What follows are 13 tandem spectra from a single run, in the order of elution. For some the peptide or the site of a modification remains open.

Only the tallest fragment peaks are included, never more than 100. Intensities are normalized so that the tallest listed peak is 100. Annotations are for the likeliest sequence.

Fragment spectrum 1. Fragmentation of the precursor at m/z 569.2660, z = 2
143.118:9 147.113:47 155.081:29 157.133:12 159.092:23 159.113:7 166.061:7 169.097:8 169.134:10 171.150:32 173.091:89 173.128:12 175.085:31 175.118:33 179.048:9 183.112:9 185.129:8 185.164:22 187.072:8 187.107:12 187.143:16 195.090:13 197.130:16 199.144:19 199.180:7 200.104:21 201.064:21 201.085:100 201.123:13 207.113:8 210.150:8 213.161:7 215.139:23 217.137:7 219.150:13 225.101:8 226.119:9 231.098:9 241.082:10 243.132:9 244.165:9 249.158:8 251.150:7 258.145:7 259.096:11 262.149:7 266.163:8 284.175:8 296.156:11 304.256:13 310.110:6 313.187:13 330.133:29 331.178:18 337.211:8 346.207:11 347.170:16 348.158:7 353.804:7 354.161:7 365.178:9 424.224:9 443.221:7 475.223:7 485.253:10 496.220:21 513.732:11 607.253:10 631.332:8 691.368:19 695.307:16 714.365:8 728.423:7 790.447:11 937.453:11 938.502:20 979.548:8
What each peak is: 147.113 y1+; 159.092 Imm-W; 173.091 a2+; 201.085 b2+; 313.187 LAQ internal; 330.133 b3+; 347.170 y2-H2O+; 348.158 y5++; 365.178 y2+; 443.221 b4+; 496.220 y3+; 607.253 y4-NH3+; 695.307 y5+; 937.453 y7+
Leading candidate: AEELAQMW[+31.9898]K (very likely)

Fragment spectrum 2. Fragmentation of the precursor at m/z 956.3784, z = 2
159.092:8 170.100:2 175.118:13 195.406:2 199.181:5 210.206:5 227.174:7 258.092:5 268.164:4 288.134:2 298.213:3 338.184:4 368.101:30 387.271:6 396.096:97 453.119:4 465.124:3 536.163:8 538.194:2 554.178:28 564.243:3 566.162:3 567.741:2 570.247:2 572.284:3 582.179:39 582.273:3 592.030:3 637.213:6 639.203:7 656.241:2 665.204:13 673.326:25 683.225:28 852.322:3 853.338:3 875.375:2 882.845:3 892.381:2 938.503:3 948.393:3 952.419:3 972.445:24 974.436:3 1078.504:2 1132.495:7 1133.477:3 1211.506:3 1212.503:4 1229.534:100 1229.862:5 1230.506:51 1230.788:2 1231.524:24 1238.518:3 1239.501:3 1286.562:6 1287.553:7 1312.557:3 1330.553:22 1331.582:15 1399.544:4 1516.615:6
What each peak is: 159.092 Imm-W; 175.118 y1+; 258.092 PC[+57.0215] internal; 288.134 WT internal; 338.184 y2+; 368.101 a3+; 396.096 b3+; 554.178 a4+; 572.284 y4+; 582.179 b4+; 665.204 b5-H2O+; 673.326 y5+; 683.225 b5+; 875.375 y7+; 972.445 y8+; 1132.495 y9+; 1211.506 y10-H2O+; 1212.503 y10-NH3+; 1229.534 y10+; 1312.557 y11-H2O+; 1330.553 y11+
Leading candidate: C[+39.9949]DHWTPC[+57.0215]PSDTYAYR (likely)

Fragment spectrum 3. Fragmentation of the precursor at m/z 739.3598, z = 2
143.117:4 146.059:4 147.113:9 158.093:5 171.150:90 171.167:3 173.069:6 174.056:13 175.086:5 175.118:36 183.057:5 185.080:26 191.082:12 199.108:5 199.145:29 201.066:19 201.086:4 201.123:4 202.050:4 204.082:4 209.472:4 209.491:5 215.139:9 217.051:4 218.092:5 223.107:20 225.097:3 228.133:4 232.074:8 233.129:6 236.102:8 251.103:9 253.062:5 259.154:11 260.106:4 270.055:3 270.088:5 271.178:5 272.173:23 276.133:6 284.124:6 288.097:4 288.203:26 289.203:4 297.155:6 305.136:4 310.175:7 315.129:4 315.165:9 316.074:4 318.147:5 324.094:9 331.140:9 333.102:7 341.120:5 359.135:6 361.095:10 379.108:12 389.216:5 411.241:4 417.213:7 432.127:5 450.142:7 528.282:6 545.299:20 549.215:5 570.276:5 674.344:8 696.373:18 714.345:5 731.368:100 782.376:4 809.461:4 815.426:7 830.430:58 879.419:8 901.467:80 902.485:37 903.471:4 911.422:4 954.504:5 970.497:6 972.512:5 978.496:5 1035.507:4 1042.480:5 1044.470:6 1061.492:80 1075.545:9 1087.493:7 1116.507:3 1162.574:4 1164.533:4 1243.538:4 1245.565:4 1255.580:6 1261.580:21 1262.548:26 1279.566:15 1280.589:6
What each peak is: 158.093 y1-NH3+; 171.150 a2+; 175.118 y1+; 199.145 b2+; 228.133 AVG internal; 232.074 C[+57.0215]A internal; 271.178 y2-NH3+; 288.203 y2+; 315.129 GEQ internal; 331.140 C[+57.0215]AV internal; 379.108 W[+31.9898]C[+57.0215] internal; 389.216 a3+; 417.213 b3+; 450.142 W[+31.9898]C[+57.0215]A internal; 528.282 y4-NH3+; 545.299 y4+; 674.344 y5+; 714.345 y6-NH3+; 731.368 y6+; 830.430 y7+; 901.467 y8+; 1044.470 y9-NH3+; 1061.492 b9+; 1261.580 y10-H2O+; 1262.548 y10-NH3+; 1279.566 y10+
Leading candidate: VVW[+31.9898]C[+57.0215]AVGEQELR (very likely)

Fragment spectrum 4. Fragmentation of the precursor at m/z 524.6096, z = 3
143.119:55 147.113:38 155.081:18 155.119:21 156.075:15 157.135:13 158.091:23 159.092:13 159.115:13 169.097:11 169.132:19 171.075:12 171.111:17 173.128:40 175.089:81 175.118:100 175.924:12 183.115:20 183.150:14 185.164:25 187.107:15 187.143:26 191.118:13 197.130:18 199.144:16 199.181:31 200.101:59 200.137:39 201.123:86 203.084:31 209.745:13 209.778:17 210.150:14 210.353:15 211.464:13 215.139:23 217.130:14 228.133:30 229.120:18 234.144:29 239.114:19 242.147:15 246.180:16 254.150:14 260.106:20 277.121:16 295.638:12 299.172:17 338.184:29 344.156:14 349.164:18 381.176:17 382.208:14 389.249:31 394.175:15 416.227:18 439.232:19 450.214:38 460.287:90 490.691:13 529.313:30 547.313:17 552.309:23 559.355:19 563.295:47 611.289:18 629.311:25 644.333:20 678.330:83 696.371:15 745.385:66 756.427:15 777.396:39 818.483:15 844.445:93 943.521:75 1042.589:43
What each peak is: no assignments
Leading candidate: not identified

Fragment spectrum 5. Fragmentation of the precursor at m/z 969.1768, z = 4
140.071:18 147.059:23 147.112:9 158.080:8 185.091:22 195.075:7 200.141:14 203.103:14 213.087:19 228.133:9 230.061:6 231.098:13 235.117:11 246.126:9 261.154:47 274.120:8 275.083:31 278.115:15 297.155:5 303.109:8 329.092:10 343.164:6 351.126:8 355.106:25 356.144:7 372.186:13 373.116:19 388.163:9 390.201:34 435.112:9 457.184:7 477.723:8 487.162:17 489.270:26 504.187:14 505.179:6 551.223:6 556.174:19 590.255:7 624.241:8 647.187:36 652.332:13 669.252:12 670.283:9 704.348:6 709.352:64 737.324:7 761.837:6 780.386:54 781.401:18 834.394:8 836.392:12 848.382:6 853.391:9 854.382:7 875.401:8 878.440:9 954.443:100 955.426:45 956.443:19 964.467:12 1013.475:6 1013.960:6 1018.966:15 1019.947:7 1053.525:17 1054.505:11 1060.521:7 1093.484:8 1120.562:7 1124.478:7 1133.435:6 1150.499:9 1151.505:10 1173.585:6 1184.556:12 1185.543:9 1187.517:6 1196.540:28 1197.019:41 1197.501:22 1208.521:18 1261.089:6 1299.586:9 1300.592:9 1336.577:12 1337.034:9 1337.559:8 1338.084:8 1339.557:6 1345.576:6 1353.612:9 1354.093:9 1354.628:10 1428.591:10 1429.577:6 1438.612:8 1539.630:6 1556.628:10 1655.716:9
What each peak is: 147.112 y1+; 200.141 AK internal; 203.103 a2+; 213.087 b2-H2O+; 228.133 NI internal; 231.098 b2+; 235.117 PH internal; 246.126 C[+57.0215]L-CO internal; 261.154 y3+; 274.120 C[+57.0215]L internal; 275.083 C[+57.0215]N internal; 278.115 YN internal; 343.164 NID internal; 356.144 PEE internal; 372.186 y4-H2O+; 373.116 b3-H2O+; 388.163 NC[+57.0215]L internal; 390.201 y4+; 435.112 C[+57.0215]NC[+57.0215] internal; 477.723 y9++; 487.162 b4-H2O+; 489.270 y5+; 505.179 b4+; 590.255 PEEPH internal; 647.187 b5-H2O+; 652.332 y6+; 709.352 y7+; 737.324 PEEPHF internal; 780.386 y8+; 954.443 y9+; 1018.966 y18++; 1150.499 b19-H2O++; 1184.556 y11+; 1187.517 y21-H2O++; 1196.540 y21++; 1299.586 y12+; 1300.592 y12+ iso1; 1336.577 b22-H2O++; 1345.576 b22++; 1353.612 y24++; 1428.591 y13+; 1539.630 y14-NH3+; 1655.716 y15+
Leading candidate: ETC[+57.0215]NC[+57.0215]LYNIDAKPEEPHFVQEDMVC[+71.0371]AGYVEGGK (very likely)

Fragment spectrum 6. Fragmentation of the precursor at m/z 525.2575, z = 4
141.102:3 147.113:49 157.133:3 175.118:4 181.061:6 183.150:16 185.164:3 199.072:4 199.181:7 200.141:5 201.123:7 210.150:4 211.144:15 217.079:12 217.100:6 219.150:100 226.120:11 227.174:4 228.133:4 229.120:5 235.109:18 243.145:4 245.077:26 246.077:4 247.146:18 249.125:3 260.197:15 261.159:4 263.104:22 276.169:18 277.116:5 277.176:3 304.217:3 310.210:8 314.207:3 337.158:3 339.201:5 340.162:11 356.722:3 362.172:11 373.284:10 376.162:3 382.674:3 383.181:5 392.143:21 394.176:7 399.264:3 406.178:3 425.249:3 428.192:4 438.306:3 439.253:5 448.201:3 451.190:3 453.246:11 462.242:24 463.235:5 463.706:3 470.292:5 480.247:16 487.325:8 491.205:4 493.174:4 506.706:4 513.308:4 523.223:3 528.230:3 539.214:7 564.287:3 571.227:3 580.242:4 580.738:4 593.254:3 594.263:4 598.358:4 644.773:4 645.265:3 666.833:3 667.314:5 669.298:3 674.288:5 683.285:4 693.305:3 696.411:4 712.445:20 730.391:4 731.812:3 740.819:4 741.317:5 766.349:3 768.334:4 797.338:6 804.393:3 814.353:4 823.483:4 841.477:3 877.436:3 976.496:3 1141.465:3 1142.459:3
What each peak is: 147.113 y1+; 219.150 a2+; 247.146 b2+; 260.197 y2+; 340.162 PQN internal; 356.722 y6++; 362.172 b3+; 373.284 y3+; 438.306 KPLV internal; 453.246 PQNL internal; 470.292 y4-NH3+; 480.247 b8-NH3++; 487.325 y4+; 491.205 b4+; 539.214 FDEF internal; 598.358 y5-NH3+; 666.833 y11++; 712.445 y6+; 797.338 b13-H2O++; 804.393 y13++; 823.483 y7-H2O+; 841.477 y7+; 976.496 b8+
Leading candidate: VFDEFKPLVEEPQNLIK, carrying an iron(III) ion in place of three protons (+52.911 Da) at an undetermined site (very likely)

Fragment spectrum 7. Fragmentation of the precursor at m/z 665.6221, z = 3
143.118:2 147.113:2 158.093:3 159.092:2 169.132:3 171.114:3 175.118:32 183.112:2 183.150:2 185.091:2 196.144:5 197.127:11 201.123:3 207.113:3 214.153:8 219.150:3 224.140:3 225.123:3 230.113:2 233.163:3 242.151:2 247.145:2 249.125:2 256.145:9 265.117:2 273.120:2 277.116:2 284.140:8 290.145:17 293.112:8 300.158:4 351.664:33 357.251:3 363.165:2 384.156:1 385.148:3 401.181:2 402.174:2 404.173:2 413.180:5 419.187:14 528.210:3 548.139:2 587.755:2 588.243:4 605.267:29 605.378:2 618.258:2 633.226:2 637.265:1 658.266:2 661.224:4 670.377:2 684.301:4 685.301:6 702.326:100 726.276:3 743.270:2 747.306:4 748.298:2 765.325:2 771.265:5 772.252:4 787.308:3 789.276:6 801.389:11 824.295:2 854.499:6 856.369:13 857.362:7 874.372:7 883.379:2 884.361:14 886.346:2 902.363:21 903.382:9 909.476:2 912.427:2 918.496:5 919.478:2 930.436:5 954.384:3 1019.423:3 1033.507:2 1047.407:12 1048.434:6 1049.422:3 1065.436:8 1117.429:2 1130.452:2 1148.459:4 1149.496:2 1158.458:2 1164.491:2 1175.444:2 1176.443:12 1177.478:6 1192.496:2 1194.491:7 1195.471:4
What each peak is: 158.093 y1-NH3+; 159.092 Imm-W; 169.132 VP-CO internal; 175.118 y1+; 197.127 VP internal; 214.153 a2+; 224.140 b2-H2O+; 225.123 b2-NH3+; 242.151 b2+; 256.145 PW-CO internal; 265.117 YE-CO internal; 273.120 y2-NH3+; 284.140 PW internal; 290.145 y2+; 293.112 YE internal; 351.664 y5++; 385.148 b3-NH3+; 401.181 y3-H2O+; 402.174 b3+; 413.180 PWE internal; 419.187 y3+; 528.210 PWED internal; 548.139 C[+57.0215]SFE[+23.9581] internal; 588.243 y4-NH3+; 605.267 y4+; 618.258 b5-H2O+; 684.301 y5-H2O+; 685.301 y5-NH3+; 702.326 y5+; 771.265 b6-H2O+; 772.252 b6-NH3+; 789.276 b6+; 801.389 y6+; 874.372 a7+; 884.361 b7-H2O+; 902.363 b7+; 912.427 y7-H2O+; 930.436 y7+; 1047.407 b8-H2O+; 1065.436 b8+; 1176.443 b9-H2O+; 1194.491 b9+
Leading candidate: QLC[+57.0215]SFEIYEVPWEDR with an aluminium ion in place of three protons (+23.958 Da) (unlocalised) (very likely)

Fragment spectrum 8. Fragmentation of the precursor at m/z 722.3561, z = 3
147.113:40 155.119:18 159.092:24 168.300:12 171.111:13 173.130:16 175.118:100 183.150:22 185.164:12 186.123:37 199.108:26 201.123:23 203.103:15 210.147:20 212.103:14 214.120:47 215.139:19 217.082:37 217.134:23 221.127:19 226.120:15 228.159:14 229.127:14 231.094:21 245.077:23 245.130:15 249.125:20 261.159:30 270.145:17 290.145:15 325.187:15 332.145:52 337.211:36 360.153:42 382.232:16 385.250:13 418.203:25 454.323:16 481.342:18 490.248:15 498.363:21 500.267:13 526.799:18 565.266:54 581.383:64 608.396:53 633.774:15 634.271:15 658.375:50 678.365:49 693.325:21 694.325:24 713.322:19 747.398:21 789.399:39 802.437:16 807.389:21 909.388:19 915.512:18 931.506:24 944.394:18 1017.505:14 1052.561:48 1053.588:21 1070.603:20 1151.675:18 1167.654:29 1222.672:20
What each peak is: 175.118 y1+; 290.145 y2+; 418.203 y3+; 565.266 y4+; 678.365 y5+; 789.399 y6-H2O+; 807.389 y6+; 1017.505 y8-H2O+
Leading candidate: QDHFSRASSIIDELFQDR picked at isotope +1 (very likely)

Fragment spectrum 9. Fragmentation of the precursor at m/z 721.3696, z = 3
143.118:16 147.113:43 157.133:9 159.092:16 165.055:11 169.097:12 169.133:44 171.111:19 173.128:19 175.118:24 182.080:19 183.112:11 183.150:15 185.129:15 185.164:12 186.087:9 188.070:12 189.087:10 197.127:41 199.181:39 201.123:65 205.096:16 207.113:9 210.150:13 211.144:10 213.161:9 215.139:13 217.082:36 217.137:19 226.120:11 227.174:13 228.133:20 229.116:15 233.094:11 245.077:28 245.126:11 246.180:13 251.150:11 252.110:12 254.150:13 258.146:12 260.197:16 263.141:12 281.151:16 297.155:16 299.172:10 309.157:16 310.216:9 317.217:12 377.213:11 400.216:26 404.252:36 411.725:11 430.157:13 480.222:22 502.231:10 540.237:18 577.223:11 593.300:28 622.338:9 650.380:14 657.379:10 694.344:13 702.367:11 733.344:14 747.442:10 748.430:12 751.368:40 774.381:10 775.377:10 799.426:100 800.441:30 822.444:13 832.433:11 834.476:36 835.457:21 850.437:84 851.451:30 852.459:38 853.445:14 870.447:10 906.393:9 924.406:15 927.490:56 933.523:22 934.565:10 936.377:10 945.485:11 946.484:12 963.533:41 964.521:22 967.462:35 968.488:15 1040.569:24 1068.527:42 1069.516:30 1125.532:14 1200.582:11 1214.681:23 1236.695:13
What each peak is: 147.113 y1+; 201.123 a2+; 229.116 b2+; 246.180 y2+; 258.146 TGV internal; 297.155 b5++; 317.217 y3+; 404.252 y4+; 480.222 b4+; 593.300 b5+; 650.380 y6+; 694.344 b6+; 751.368 b7+; 822.444 a8+; 832.433 b8-H2O+; 850.437 b8+; 852.459 y8+; 946.484 b9-NH3+; 963.533 b9+; 967.462 y9+; 1068.527 y10+
Leading candidate: N[+0.9840]LHNITGVLMTDSDFVSAVK (toss-up); NLHN[+0.9840]ITGVLMTDSDFVSAVK (toss-up)
The doubt is over which residue is modified.

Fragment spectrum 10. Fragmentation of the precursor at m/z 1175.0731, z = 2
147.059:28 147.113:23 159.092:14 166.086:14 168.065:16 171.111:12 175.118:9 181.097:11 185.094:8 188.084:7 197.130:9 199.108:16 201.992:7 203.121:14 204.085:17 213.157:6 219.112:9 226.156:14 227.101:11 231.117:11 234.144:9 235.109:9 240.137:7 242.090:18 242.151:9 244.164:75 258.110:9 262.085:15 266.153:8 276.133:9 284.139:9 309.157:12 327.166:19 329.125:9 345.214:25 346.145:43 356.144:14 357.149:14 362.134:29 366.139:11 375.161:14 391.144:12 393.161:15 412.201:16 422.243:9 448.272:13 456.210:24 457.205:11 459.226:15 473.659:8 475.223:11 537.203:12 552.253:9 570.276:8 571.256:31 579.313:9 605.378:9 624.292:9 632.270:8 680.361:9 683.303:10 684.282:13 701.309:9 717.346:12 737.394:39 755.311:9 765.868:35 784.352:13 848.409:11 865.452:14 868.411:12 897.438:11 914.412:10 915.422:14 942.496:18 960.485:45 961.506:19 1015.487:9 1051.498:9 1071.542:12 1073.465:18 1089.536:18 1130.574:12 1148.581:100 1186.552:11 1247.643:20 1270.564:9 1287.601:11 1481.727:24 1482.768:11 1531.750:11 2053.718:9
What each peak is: 147.113 y1+; 159.092 Imm-W; 219.112 b2+; 234.144 y2+; 393.161 b3+; 412.201 PWQ internal; 448.272 y4+; 579.313 y5+; 680.361 y6+; 701.309 PWQGTM internal; 737.394 y7+; 755.311 b6+; 848.409 y8-NH3+; 865.452 y8+; 868.411 b7+; 1130.574 y10-H2O+; 1148.581 y10+; 1247.643 y11+; 1481.727 y13+
Leading candidate: AFC[+71.0371]SFQIYAVPWQGTMTLSK (very likely)

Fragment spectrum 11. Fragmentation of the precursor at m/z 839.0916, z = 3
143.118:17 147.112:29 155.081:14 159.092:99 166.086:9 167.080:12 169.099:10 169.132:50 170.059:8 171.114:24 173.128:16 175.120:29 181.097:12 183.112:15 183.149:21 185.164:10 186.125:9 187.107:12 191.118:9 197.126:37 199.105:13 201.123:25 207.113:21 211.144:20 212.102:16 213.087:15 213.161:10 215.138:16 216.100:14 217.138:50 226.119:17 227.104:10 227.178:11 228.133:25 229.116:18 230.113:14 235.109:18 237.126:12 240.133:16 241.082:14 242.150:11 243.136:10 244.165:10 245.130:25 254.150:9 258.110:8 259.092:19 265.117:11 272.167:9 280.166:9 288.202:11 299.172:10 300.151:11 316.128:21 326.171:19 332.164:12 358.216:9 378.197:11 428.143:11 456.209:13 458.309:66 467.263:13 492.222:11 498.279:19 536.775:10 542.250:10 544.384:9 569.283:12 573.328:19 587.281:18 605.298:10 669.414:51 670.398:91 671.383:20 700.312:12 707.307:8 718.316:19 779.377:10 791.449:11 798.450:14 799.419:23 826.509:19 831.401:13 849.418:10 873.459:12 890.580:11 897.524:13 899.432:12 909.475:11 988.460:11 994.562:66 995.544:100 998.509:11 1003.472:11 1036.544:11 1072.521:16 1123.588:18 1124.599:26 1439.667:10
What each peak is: 159.092 Imm-W; 175.120 y1+; 217.138 a2+; 245.130 b2+; 288.202 y2+; 326.171 EPV internal; 332.164 b3+; 458.309 y4+; 498.279 y9++; 573.328 y5+; 587.281 b6-H2O+; 605.298 b6+; 670.398 y6+; 718.316 b7-H2O+; 799.419 y7+; 831.401 b8-H2O+; 849.418 b8+; 995.544 y9+; 1124.599 y10+
Leading candidate: MLSATTMIVQWEEPVEPN[+0.9840]GLIR (very likely)

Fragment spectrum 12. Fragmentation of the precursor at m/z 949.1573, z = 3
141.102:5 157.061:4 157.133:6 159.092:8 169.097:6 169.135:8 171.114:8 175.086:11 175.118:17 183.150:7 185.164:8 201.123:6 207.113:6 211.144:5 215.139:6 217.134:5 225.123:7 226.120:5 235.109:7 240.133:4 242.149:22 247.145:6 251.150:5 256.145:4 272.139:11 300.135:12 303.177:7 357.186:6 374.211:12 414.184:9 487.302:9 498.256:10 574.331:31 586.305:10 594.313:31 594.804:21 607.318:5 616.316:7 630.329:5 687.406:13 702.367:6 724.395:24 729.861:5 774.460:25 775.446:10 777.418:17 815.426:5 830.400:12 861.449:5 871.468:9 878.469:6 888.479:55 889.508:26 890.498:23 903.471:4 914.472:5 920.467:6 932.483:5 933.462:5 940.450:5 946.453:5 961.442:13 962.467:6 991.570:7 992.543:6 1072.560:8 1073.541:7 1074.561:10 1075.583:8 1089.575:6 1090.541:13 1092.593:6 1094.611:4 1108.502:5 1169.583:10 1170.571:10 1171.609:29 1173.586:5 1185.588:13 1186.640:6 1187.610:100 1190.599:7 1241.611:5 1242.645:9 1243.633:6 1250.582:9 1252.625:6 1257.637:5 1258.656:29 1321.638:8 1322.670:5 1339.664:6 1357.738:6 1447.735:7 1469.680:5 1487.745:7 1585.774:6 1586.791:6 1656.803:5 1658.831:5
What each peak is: no assignments
Leading candidate: unknown

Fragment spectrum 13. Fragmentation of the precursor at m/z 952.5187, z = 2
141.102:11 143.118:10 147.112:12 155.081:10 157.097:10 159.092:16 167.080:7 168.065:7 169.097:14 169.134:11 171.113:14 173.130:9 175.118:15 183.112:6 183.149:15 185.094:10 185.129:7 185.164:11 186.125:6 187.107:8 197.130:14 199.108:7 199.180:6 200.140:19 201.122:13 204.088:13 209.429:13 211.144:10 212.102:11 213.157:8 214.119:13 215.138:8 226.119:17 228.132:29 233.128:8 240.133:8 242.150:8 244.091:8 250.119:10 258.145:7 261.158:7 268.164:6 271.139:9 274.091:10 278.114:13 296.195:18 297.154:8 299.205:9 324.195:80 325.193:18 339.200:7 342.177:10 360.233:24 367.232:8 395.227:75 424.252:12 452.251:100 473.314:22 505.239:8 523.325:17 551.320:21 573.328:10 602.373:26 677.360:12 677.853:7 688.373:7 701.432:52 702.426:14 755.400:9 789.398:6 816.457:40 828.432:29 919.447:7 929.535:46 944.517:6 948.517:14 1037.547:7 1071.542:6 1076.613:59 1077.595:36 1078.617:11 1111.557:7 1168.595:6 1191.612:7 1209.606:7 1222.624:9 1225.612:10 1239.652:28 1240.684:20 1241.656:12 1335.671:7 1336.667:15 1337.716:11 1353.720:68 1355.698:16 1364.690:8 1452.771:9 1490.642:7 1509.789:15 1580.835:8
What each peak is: no assignments
Leading candidate: unidentified

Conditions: The sample was taken from Homo sapiens. The sample: material: whole ejaculate; clinical group: healthy normozoospermic fertile. enzyme=trypsin. The mass spectrometer used for acquisition was Q Exactive HF.